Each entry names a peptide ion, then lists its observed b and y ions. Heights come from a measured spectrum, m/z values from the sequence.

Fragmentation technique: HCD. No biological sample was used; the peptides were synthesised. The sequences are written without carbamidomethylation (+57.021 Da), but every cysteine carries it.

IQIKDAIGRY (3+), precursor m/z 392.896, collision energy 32
182.081 3 y1
242.150 20 b2
299.682 1 b5 2+
338.182 3 y2
355.234 2 b3
395.204 74 y3
411.727 22 y7 2+
508.288 31 y4
532.298 6 y9 2+
579.325 67 y5
598.356 3 b5
669.393 4 b6
694.352 100 y6
822.447 48 y7
935.531 3 y8

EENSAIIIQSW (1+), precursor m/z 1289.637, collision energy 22
373.135 1 b3
420.188 7 y3
460.167 1 b4
531.205 16 b5
533.272 9 y4
644.289 56 b6
646.356 37 y5
757.373 100 b7
759.440 14 y6
830.477 4 y7
870.457 94 b8
917.509 2 y8
998.515 60 b9
1031.552 5 y9
1085.547 68 b10

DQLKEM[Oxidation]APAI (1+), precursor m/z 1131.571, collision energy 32
203.139 1 y2
244.093 100 b2
300.192 29 y3
357.177 40 b3
371.229 12 y4
485.272 10 b4
518.264 6 y5
614.314 53 b5
761.350 33 b6
775.402 13 y7
832.387 42 b7
888.486 5 y8
929.440 3 b8
1000.477 4 b9
1016.544 2 y9

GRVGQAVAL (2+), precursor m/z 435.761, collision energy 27
132.102 34 y1
203.139 58 y2
285.161 13 b6 2+
302.207 1 y3
334.696 11 b7 2+
370.220 5 b4
498.278 6 b5
569.315 58 b6
668.384 100 b7
739.421 52 b8

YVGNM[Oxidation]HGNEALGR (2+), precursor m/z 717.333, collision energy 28
175.119 4 y1
232.140 13 y2
263.139 6 b2
416.262 7 y4
427.217 5 y8 2+
434.203 4 b4
500.735 5 y9 2+
557.757 13 y10 2+
581.239 4 b5
586.267 100 y11 2+
635.802 22 y12 2+
659.347 5 y6
716.369 36 y7
718.298 7 b6
853.427 36 y8
1000.463 6 y9
1171.527 16 y11
1202.526 5 b11

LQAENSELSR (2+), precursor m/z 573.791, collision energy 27
175.119 2 y1
242.150 48 b2
262.151 5 y2
313.187 9 b3
375.235 4 y3
442.230 2 b4
504.278 4 y4
517.249 8 y9 2+
556.273 11 b5
591.310 7 y5
705.353 14 y6
834.395 19 y7
905.432 100 y8
1033.491 3 y9

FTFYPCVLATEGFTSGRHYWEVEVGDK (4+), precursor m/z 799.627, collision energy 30
147.113 16 y1
249.123 37 b2
319.161 15 y3
396.192 14 b3
418.230 18 y4
547.272 13 y5
559.255 3 b4
646.341 9 y6
699.661 3 y18 3+
737.857 3 y12 2+
775.383 16 y7
781.373 20 y13 2+
794.057 14 y21 3+
816.339 5 b6
831.897 14 y14 2+
879.752 100 y23 3+
905.431 10 y15 2+
915.407 5 b7
933.942 32 y16 2+
961.463 11 y8
978.790 7 b25 3+
998.463 22 y17 2+
1048.987 40 y18 2+
1084.506 48 y19 2+
1141.048 39 y20 2+
1190.582 22 y21 2+
1270.597 17 y22 2+
1319.124 14 y23 2+

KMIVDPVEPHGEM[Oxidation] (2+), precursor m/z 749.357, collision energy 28
166.053 32 y1
260.143 15 b2
352.117 11 y3
373.227 29 b3
472.295 30 b4
489.176 10 y4
573.802 6 b10 2+
586.229 88 y5
587.322 68 b5
602.313 7 b11 2+
666.834 23 b12 2+
715.272 14 y6
783.443 7 b7
814.340 3 y7
911.393 100 y8
912.486 30 b8
1026.420 38 y9
1125.488 24 y10
1146.598 11 b10
1203.619 3 b11
1238.572 14 y11
1369.613 6 y12

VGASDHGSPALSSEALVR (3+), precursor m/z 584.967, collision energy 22
157.097 4 b2
175.119 8 y1
274.187 10 y2
337.695 9 y6 2+
381.211 21 y7 2+
387.271 16 y3
404.683 5 b9 2+
437.753 12 y8 2+
440.201 30 b10 2+
458.309 42 y4
496.743 46 b11 2+
521.798 15 y10 2+
540.259 31 b12 2+
583.775 2 b13 2+
587.351 34 y5
648.297 11 b14 2+
674.383 55 y6
683.815 11 b15 2+
711.306 14 b8
740.357 6 b16 2+
761.415 100 y7
763.384 6 y15 2+
789.892 4 b17 2+
798.902 12 y16 2+
827.413 35 y17 2+
874.499 17 y8
879.396 72 b10
945.536 2 y9
992.480 30 b11
1079.512 7 b12

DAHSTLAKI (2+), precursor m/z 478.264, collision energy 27
132.102 17 y1
187.071 4 b2
260.197 36 y2
324.130 41 b3
331.234 11 y3
385.232 82 y7 2+
411.162 15 b4
412.717 13 b8 2+
420.751 19 y8 2+
444.318 3 y4
512.210 20 b5
545.366 9 y5
625.294 45 b6
632.398 38 y6
696.331 100 b7
769.457 9 y7
824.426 10 b8

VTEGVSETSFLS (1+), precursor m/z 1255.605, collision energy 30
201.123 24 b2
219.134 10 y2
366.202 11 y3
387.187 100 b4
486.256 49 b5
573.288 13 b6
702.330 42 b7
803.378 35 b8
1037.479 13 b10

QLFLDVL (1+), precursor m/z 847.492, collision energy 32
231.170 7 y2
242.150 77 b2
346.197 2 y3
389.218 100 b3
502.302 5 b4
606.350 3 y5
617.329 18 b5
716.398 8 b6

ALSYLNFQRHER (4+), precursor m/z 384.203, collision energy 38
175.119 100 y1
185.128 20 b2
221.114 5 y3 2+
272.160 6 b3
299.164 6 y4 2+
304.162 15 y2
363.194 11 y5 2+
436.728 17 y6 2+
441.220 18 y3
493.749 53 y7 2+
550.291 80 y8 2+
631.823 11 y9 2+
675.339 13 y10 2+
725.380 3 y5